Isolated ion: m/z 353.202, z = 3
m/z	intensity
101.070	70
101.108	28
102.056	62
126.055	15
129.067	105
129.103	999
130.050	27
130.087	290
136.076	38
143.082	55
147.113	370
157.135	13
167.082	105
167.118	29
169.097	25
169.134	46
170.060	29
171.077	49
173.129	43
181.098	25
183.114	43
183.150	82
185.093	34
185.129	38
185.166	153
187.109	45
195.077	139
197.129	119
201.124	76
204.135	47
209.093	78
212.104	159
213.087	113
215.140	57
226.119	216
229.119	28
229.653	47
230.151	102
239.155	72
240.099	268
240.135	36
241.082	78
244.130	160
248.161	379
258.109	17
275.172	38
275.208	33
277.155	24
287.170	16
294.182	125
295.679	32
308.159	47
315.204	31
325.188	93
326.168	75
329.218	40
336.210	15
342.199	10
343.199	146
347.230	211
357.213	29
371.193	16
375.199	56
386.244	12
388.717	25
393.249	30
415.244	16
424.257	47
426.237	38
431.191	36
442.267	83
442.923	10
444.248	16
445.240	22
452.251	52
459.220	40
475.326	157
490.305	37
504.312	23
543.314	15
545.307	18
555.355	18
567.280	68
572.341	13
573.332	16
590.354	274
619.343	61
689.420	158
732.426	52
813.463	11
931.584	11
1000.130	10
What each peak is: 147.113 y(1); 275.208 y(2); 504.312 y(4); 619.343 y(5); 732.426 y(6); 415.244 y(7)²⁺; 229.119 b(2); 326.168 b(3); 129.103 y(1)-H2O; 130.087 y(1)-NH3; 386.244 y(3)-NH3; 308.159 b(3)-H2O; 201.124 a(2); 101.070 imm Q; 101.108 imm K
Matches: {"IDPLDTQKK": "highly likely, 90%"}
Formula: C46H80N12O16; Neutral mass: 1056.584 Da
Likely interfering peptide: QELVDKVTK (3+), giving 248.161 y(2); 258.109 b(2); 347.230 y(3); 371.193 b(3); 475.326 y(4); 590.354 y(5); 689.420 y(6)

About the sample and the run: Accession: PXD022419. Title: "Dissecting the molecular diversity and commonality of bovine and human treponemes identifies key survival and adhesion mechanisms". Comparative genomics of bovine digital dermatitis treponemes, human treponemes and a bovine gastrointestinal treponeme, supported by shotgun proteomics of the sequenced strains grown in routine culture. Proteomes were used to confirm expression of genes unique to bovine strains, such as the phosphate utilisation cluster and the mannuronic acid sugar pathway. Sample details: material: cell pellet. Proteins were digested with trypsin. For these measurements the instrument was Q Exactive.